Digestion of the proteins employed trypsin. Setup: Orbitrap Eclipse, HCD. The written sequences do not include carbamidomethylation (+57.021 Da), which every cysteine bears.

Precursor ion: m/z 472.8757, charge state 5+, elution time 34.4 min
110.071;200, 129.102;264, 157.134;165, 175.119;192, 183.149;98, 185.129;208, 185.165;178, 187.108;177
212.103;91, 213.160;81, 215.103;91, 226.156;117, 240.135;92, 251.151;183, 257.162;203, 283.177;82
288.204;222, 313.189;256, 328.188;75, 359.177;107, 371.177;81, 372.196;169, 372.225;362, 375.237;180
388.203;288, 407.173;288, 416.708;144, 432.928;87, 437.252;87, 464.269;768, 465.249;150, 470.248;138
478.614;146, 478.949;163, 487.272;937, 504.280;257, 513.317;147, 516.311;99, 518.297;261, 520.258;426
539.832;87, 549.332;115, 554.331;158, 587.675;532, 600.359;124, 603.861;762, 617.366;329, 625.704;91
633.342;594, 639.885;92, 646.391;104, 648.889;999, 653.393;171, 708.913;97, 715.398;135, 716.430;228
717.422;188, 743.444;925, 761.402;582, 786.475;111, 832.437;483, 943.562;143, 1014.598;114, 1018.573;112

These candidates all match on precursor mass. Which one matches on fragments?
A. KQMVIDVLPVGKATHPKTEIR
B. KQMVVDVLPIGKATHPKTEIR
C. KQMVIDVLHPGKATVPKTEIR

Answer: C, KQMVIDVLHPGKATVPKTEIR.

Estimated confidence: 99%
Fragment matches: immonium H = 110.071, y1 = 175.119, internal VI-CO = 185.165, internal DV-CO = 187.108, internal VI = 213.160, internal DV = 215.103, internal PK = 226.156, b2-NH3 = 240.135, internal LH = 251.151, b2 = 257.162, internal PGK = 283.177, y2 = 288.204, internal VID = 328.188, internal QMV = 359.177, b3-NH3 = 371.177, y6^2 = 372.225, b3 = 388.203, y12^3 = 432.928, b8^2 = 464.269, internal DVLH = 465.249, b4-NH3 = 470.248, y13^3 = 478.614, y13^3 13C = 478.949, b4 = 487.272, y14^3 = 516.311, y4 = 518.297, y15^3 = 549.332, internal PGKATV = 554.331, y16^3 = 587.675, b5 = 600.359, y12-H2O^2 = 639.885, y5 = 646.391, y12^2 = 648.889, y13^2 = 717.422, y6 = 743.444, y8 = 943.562, y9 = 1014.598
Probably co-isolated: QTVLESIR, 2+, precursor 473.27. Ions: y3 = 375.237, y4 = 504.280, y5 = 617.366, y6 = 716.430